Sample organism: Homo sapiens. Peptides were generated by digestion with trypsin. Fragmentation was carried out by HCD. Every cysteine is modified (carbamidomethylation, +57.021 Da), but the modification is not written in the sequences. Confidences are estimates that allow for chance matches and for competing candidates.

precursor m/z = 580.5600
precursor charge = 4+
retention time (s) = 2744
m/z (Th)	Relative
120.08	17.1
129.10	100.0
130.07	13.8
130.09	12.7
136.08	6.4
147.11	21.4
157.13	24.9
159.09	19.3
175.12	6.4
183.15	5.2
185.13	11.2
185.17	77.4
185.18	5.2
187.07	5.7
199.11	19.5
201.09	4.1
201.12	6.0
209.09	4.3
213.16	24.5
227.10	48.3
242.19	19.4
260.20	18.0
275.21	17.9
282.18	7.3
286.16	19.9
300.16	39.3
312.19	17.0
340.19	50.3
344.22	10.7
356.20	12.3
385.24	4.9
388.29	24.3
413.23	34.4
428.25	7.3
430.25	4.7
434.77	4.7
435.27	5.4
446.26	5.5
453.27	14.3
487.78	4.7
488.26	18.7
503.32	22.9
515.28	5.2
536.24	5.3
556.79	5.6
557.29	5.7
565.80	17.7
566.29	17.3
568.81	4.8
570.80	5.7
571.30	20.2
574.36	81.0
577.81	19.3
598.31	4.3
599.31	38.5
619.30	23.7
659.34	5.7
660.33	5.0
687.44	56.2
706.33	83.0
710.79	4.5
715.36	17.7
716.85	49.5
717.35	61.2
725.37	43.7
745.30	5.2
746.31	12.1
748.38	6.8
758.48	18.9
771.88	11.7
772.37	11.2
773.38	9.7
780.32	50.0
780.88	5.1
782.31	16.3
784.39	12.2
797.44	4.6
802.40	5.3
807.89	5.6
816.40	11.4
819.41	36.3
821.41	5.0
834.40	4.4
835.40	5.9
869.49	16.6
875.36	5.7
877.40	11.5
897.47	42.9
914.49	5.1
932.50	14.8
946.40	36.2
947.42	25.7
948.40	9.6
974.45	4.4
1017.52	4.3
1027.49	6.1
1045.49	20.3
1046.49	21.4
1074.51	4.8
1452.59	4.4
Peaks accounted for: 147.11 -> y1 +K; 275.21 -> y2 +K; 388.29 -> y3 +L; 503.32 -> y4 +D; 574.36 -> y5 +A; 687.44 -> y6 +L; 344.22 -> y6++; 758.48 -> y7 +A; 356.20 -> b3 +RAQ; 413.23 -> b4 +G; 599.31 -> b5 +W; 300.16 -> b5++; 784.39 -> b7 +QG; 897.47 -> b8 +L; 577.81 -> b10++ +KE; 659.34 -> b11++ +Y; 716.85 -> b12++ +D; 780.88 -> b13++ +Q; 816.40 -> b14++ +A; 129.10 -> y1-H2O; 130.09 -> y1-NH3; 434.77 -> y8-H2O++; 435.27 -> y8-NH3++; 568.81 -> b10-H2O++; 771.88 -> b13-H2O++; 772.37 -> b13-NH3++; 807.89 -> b14-NH3++; 428.25 -> internal-GLKE; 536.24 -> internal-KEYD; 136.08 -> Imm-Y; 159.09 -> Imm-W; 717.35 -> b12++ iso1
Shortlist:
  RAQGWQGLKEYDQALADLKK isolated at M+1 | 0.70
  RAQGWQGLKEYDQ[+0.9840]ALADLKK | 0.20
Protein match: Peptidyl-prolyl cis-trans isomerase D (PPID, Q08752)
Organism: Homo sapiens
Neutral mass: 2318.211 Da (M+1 peak)